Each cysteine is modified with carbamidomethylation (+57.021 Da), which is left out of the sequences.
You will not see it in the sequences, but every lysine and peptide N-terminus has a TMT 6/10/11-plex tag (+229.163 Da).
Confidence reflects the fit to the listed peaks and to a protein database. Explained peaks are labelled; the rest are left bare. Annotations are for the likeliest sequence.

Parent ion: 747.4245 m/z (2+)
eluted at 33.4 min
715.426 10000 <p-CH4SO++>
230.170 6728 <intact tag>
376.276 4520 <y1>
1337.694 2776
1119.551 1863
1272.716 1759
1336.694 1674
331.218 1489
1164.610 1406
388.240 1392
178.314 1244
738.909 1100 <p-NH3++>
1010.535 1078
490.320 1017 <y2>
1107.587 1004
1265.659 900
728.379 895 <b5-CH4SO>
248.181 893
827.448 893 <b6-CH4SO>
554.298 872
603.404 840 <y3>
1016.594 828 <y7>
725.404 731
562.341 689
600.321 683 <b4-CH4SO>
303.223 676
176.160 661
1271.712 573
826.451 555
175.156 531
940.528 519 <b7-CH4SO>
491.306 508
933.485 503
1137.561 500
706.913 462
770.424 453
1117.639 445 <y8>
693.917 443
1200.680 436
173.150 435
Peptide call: M[Oxidation]TGEQVINK (0.99)
Theoretical neutral mass: 1492.8325 Da | Mass error: +1.3 ppm | Explained intensity: 52% | Cleavages seen: 5 of 8 | Neutral mass: 1492.834 Da | Order not shown by the fragments: G3-V6
Further peaks fit a co-eluting peptide: TGPPSTYADK, 2+, precursor 747.92. Ions: b2 388.240, y2 491.306, y3 562.341, y4 725.404, b6 770.424, y5 826.451, b7 933.485, y7 1010.535, y8 1107.587, b9 1119.551, y9 1164.610

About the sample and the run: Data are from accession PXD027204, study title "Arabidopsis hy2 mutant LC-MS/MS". Organism of origin: Arabidopsis thaliana. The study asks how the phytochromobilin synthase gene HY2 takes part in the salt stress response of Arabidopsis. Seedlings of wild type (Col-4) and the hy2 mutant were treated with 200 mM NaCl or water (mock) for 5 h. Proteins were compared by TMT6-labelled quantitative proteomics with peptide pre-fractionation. Conditions of this sample: strain: Col-4; material: seedlings; genotype: wild type; medium: half-strength Murashige and Skoog, 1% sucrose, agar; fraction: 5. Enzymatic digestion was performed using trypsin. Instrument and fragmentation method: Orbitrap Fusion Lumos, HCD.